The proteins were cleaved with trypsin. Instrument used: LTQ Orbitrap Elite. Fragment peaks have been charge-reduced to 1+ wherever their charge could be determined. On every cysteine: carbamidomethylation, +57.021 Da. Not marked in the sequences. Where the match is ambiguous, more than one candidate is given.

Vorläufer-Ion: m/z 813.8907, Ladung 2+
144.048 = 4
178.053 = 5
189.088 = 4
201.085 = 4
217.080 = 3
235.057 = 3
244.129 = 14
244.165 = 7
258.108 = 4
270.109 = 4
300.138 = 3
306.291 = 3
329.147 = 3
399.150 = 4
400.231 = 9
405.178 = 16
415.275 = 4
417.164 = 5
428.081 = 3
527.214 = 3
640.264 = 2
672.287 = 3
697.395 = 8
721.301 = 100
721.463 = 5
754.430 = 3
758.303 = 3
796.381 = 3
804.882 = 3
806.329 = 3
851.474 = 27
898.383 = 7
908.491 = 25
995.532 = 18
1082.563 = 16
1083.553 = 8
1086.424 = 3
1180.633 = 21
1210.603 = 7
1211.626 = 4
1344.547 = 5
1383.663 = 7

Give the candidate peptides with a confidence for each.
1. ESAEQSSGPGPSLRPQ (99%)

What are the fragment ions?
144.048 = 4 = ?
178.053 = 5 = ?
189.088 = 4 = a2
201.085 = 4 = AE internal
217.080 = 3 = b2
235.057 = 3 = ?
244.129 = 14 = y2
244.165 = 7 = ?
258.108 = 4 = EQ internal
270.109 = 4 = b3-18
300.138 = 3 = ?
306.291 = 3 = ?
329.147 = 3 = AEQ internal
399.150 = 4 = b4-18
400.231 = 9 = y3
405.178 = 16 = ?
415.275 = 4 = ?
417.164 = 5 = b4
428.081 = 3 = ?
527.214 = 3 = b5-18
640.264 = 2 = ?
672.287 = 3 = ?
697.395 = 8 = y6
721.301 = 100 = ?
721.463 = 5 = ?
754.430 = 3 = y7
758.303 = 3 = b8-18
796.381 = 3 = ?
804.882 = 3 = parent-18^2
806.329 = 3 = ?
851.474 = 27 = y8
898.383 = 7 = ?
908.491 = 25 = y9
995.532 = 18 = y10
1082.563 = 16 = y11
1083.553 = 8 = ?
1086.424 = 3 = ?
1180.633 = 21 = ?
1210.603 = 7 = y12
1211.626 = 4 = ?
1344.547 = 5 = ?
1383.663 = 7 = b14

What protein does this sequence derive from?
Protein PRRC2A (PRRC2A, P48634), residues 187 to 202.